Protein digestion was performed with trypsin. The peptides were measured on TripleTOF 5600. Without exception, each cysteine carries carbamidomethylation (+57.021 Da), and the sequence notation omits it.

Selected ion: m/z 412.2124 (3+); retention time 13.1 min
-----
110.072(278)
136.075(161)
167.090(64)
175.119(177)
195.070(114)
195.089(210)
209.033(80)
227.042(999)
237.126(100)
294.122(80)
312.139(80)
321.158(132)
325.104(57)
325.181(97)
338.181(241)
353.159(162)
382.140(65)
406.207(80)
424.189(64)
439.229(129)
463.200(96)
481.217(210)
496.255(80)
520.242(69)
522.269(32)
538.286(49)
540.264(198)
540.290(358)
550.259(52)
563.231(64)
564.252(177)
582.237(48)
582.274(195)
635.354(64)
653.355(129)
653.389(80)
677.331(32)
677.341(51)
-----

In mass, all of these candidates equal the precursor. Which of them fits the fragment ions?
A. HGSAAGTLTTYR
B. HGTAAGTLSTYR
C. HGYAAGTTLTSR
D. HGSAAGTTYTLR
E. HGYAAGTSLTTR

A - HGSAAGTLTTYR. Matching the b and y ions to the spectrum gives 9 for A, 4 for B, 2 for C, 7 for D and 2 for E.

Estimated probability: 99%
Peak annotations:
imm H: 110.072
imm Y: 136.075
a2: 167.090
y1: 175.119
b2: 195.089
y2-17: 321.158
y2: 338.181
b4: 353.159
prec-18^3: 406.207
b5: 424.189
y3: 439.229
b6-18: 463.200
b6: 481.217
y4-18: 522.269
b7-18: 564.252
b7: 582.274
y5-18: 635.354
y5: 653.355
b8-18: 677.341